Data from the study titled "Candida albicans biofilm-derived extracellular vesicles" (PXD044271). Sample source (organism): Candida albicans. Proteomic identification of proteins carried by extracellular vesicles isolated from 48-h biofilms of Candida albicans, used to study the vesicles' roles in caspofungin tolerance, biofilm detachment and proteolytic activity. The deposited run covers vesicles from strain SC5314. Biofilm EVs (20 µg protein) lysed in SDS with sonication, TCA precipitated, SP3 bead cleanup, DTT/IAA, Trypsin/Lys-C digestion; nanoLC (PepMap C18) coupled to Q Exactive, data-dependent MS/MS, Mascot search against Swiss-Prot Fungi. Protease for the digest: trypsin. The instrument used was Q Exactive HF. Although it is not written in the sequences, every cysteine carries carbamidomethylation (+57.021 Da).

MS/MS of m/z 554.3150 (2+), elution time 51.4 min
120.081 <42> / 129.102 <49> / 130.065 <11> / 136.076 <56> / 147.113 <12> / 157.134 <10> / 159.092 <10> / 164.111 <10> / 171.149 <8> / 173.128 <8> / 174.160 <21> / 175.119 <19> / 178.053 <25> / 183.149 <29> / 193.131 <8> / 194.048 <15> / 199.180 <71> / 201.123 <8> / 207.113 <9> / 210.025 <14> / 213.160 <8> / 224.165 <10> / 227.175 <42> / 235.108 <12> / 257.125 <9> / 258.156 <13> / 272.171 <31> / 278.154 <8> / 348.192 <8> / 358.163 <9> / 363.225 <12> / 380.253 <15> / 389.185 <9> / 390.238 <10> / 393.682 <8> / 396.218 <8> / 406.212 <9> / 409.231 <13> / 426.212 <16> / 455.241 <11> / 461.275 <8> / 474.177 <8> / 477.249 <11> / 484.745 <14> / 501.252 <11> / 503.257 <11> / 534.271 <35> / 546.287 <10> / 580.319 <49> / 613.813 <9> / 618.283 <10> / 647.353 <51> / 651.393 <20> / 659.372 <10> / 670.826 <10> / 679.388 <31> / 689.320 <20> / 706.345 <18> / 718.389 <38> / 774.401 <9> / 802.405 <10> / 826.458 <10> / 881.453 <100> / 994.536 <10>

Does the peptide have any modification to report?
No modification to report.

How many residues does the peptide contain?
It contains 10 residues.

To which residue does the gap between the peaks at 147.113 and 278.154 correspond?
They sit 131.041 apart, and that matches methionine (M) (residue mass 131.040).

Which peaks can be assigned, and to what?
147.11 y1, 278.15 y2, 406.21 y3, 477.25 y4, 534.27 y5, 647.35 y6, 718.39 y7, 881.45 y8, 994.54 y9, 227.18 b2, 390.24 b3, 461.28 b4, 129.10 y1-H2O, 389.19 y3-NH3, 199.18 a2, 257.13 GAQ internal, 348.19 LYA internal, 136.08 immonium Y

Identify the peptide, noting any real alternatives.
1. ILYAIGAQMK (prob. 0.99)

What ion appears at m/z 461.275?
The m/z 461.275 peak is b4, meaning the first 4 residues (ILYA), charge 1+.

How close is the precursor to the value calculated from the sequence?
By calculation the m/z is 554.3152, which means an error of -0.3 ppm.

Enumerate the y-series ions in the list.
y1, y2, y3, y4, y5, y6, y7, y8 and y9.